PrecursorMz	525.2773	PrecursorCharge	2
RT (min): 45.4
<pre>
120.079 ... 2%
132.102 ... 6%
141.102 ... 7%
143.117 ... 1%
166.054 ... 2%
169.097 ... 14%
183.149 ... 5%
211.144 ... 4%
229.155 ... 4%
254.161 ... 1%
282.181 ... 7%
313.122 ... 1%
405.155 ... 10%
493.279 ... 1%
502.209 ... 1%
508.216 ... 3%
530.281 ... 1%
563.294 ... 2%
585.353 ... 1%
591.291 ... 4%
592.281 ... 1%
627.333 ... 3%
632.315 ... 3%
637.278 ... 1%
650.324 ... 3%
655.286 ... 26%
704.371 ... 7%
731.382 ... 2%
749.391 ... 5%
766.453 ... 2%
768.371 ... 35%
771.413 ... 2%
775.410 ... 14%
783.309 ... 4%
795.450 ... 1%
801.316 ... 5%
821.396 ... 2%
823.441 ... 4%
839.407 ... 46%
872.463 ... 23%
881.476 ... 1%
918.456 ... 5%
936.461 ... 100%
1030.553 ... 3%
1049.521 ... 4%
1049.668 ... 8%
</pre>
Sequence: IPAIFREGM[+15.9949] (99%)
Modified residues: oxidation on M9; Elemental formula: C47H76N12O13S; Monoisotopic mass: 1048.5376 Da; Error: +2.4 ppm; Intensity explained: 80%; Backbone bonds with an ion: 6 of 8; Source protein: Zinc finger protein 280C (ZNF280C, Q8ND82); Species: Homo sapiens; Neutral mass: 1048.540 Da; Residues whose order the peaks leave open: R6-G8
What each peak is:
ion	m/z
y_1	166.054
y_4	508.216
y_5	655.286
y_6	768.371
y_7	839.407
y_8	936.461
b_2	211.144
b_3	282.181
y_5-64	591.291
y_5-18	637.278
y_6-64	704.371
y_7-64	775.410
y_7-18	821.396
y_8-64	872.463
y_8-18	918.456
a_2	183.149
precursor-64^2	493.279
internal PA-28	141.102
internal PA	169.097
internal PAIFR	585.353
F immonium	120.079

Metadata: Species: Homo sapiens. Sample details: strain: C1R.B*07:02; material: B-lymphoblastoid cells; genotype: transfected with HLA-B*07:02; treatment: uninfected; extract: HLA class I peptides immunopurified with W6/32 antibody; fraction: pool 4. Enzyme: none (no digestion step). The mass spectrometer was Q Exactive.